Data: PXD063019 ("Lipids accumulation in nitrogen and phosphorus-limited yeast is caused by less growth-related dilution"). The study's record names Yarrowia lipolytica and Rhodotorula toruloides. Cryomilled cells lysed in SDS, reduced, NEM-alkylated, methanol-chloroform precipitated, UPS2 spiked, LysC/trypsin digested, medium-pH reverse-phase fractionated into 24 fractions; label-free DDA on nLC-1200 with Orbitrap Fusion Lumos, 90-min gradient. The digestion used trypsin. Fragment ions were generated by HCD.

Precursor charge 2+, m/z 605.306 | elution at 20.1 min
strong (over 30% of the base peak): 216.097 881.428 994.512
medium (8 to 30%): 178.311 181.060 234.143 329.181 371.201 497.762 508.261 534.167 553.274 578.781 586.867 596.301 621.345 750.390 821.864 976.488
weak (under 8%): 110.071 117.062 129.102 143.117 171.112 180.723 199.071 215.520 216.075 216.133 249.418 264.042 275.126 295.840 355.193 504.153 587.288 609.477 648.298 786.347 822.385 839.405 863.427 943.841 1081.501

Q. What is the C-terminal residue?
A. That is lysine (K).

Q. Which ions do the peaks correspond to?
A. 216.097 b2, 881.428 y7, 994.512 y8, 750.390 y6, 329.181 b3, 596.301 prec-H2O^2+, 371.201 y3, 621.345 y5, 497.762 y8^2+, 234.143 y2, 553.274 y9-NH3^2+, 508.261 y4, 129.102 y1-H2O, 839.405 b7, 216.133 y2-H2O, 275.126 HH internal, 822.385 b7-NH3, 199.071 b2-NH3, 110.071 imm. H

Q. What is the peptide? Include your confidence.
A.
1. SQIMELHHSK [0.99]

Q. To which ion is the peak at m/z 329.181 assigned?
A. The peak at m/z 329.181 comes from b3, that is, the first 3 residues (SQI), charge 1+.